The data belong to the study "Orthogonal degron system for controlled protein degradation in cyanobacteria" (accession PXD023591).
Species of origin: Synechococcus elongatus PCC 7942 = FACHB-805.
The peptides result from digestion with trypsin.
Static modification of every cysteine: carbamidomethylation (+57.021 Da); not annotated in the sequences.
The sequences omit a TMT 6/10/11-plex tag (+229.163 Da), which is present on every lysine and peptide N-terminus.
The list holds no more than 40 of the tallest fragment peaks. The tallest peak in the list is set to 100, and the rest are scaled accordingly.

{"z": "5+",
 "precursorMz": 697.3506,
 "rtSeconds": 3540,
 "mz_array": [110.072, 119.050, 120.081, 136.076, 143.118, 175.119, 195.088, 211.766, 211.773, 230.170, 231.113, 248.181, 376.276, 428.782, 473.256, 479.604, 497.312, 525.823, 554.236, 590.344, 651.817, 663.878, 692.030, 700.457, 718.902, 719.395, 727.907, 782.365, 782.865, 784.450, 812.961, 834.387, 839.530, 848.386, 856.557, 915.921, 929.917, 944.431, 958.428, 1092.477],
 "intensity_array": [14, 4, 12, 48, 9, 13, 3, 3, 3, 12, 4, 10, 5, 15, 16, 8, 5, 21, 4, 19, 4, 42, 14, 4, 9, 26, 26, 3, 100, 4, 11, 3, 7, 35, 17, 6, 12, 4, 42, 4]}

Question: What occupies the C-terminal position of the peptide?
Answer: Residue: arginine (R).

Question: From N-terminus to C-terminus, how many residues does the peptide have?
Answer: Peptide length = 25 residues.

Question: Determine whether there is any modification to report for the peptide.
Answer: The answer is no.

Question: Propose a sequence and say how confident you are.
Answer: GADWQERETFDMYGIQFEGHPNLKR (almost certain, 99%)

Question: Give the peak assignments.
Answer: 175.119 y(1); 856.557 y(5); 428.782 y(5)^2+; 497.312 y(6)^2+; 525.823 y(7)^2+; 590.344 y(8)^2+; 663.878 y(9)^2+; 727.907 y(10)^2+; 784.450 y(11)^2+; 812.961 y(12)^2+; 473.256 b(3); 651.817 b(9)^2+; 782.865 b(11)^2+; 848.386 b(12)^2+; 929.917 b(13)^2+; 958.428 b(14)^2+; 839.530 y(5)-NH3; 718.902 y(10)-H2O^2+; 719.395 y(10)-NH3^2+; 195.088 int(GH); 110.072 immonium H; 120.081 immonium F; 136.076 immonium Y; 230.170 whole tag

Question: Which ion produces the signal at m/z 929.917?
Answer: For m/z 929.917, the assignment is b(13)^2+: the first 13 residues (GADWQERETFDMY), charge 2+.